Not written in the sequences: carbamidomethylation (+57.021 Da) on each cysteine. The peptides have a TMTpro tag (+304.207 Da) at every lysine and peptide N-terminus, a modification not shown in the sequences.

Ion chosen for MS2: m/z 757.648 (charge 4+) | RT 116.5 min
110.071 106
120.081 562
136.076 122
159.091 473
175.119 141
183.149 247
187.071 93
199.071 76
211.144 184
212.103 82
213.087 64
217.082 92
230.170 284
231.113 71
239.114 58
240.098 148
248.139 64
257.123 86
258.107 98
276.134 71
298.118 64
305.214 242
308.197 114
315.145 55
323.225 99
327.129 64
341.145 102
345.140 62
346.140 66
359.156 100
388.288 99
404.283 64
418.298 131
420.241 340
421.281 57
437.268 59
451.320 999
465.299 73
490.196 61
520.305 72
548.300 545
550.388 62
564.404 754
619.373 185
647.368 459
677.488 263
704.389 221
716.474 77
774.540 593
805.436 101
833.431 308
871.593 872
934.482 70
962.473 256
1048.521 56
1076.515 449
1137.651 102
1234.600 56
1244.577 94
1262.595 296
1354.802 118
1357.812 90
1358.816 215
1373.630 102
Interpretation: DQVGEENWQQFSEQFPPLLK (very strong)
Modifications: only the fixed ones; Bonds covered: 13 of 19; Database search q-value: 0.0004; Taxon: Mus musculus; Measured neutral mass: 3026.563 Da; Residues the ladder does not order: Q9-F15
Ion assignments: 120.081: imm F, 159.091: imm W, 183.149: internal-PL-CO, 187.071: internal-GE, 199.071: internal-SE-H2O, 211.144: internal-PL, 217.082: internal-SE, 240.098: internal-EQ-H2O, 248.139: internal-QF-CO, 257.123: internal-QQ, 258.107: internal-EQ, 276.134: internal-QF, 305.214: tag ion, 308.197: internal-PPL, 315.145: internal-WQ, 327.129: internal-SEQ-H2O, 345.140: internal-SEQ, 420.241: b1+, 421.281: internal-PPLL, 451.320: y1+, 520.305: a2+, 548.300: b2+, 564.404: y2+, 619.373: a3+, 647.368: b3+, 677.488: y3+, 704.389: b4+, 774.540: y4+, 805.436: a5+, 833.431: b5+, 871.593: y5+, 934.482: a6+, 962.473: b6+, 1048.521: a7+, 1076.515: b7+, 1234.600: a8+, 1244.577: b8-H2O+, 1262.595: b8+, 1373.630: b9-NH3+

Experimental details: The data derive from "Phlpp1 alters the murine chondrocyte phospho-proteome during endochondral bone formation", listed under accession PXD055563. The sample material stems from Mus musculus. The sample: material: chondrocytes; extract: total protein (unenriched); fraction: 03. Digestion enzyme: trypsin. Run on Orbitrap Fusion Lumos.